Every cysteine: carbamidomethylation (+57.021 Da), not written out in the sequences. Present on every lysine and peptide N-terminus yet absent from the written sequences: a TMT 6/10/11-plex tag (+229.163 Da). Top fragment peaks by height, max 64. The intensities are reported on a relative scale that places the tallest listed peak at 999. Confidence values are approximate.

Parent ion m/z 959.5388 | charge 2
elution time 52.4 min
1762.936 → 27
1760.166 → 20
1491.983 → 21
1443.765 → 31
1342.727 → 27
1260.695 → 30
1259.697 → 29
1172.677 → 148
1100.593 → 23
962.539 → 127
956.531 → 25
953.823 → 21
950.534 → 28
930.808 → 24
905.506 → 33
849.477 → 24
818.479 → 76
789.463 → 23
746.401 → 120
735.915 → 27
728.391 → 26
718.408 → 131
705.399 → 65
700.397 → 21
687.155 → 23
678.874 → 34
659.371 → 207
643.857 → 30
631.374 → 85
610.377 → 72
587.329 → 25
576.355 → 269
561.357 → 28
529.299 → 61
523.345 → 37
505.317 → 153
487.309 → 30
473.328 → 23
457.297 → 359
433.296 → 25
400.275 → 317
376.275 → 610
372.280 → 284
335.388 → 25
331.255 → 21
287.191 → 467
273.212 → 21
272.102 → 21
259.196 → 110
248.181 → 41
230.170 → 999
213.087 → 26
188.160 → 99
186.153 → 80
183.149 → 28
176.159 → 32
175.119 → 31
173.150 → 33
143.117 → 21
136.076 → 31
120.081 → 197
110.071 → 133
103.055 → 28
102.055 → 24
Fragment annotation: 230.170 cleaved tag | 376.275 y1 | 287.191 b1 | 457.297 b3 | 400.275 b2 | 372.280 a2 | 576.355 y3 | 659.371 b4 | 505.317 y2 | 1172.677 y9 | 718.408 a5 | 962.539 y7 | 746.401 b5 | 259.196 a1 | 631.374 a4 | 818.479 y5 | 705.399 y4 | 905.506 y6 | 1443.765 y11-H2O | 1260.695 y10 M+1 | 487.309 y2-H2O | 1259.697 y10 | 950.534 precursor-H2O^2 | 1342.727 b11 | 728.391 b5-H2O | 956.531 b7 | 102.055 immonium E | 1100.593 b9
Peptide: GIGW(ox)SPLGSLEAEK, good, 90%
Modified residues: oxidation on W4; Formula: C81[13C]8H142N18[15N]2O26; Intensity explained: 77%; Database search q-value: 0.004; Taxon: Mus musculus; Precursor neutral mass: 1917.063 Da; Order taken from the database: P6-L7

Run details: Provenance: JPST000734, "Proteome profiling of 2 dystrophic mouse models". The sample material stems from Mus musculus. Conditions of this sample: strain: C57BL/6 background; material: tibialis anterior muscle; health: mixed: healthy and Duchenne muscular dystrophy models; multiplexed genotypes: wild type, mdx, mdx52 (3 mice each); fraction: IEF fraction 58. Protein cleavage by trypsin. Spectra were acquired by HCD fragmentation; the instrument was Q Exactive.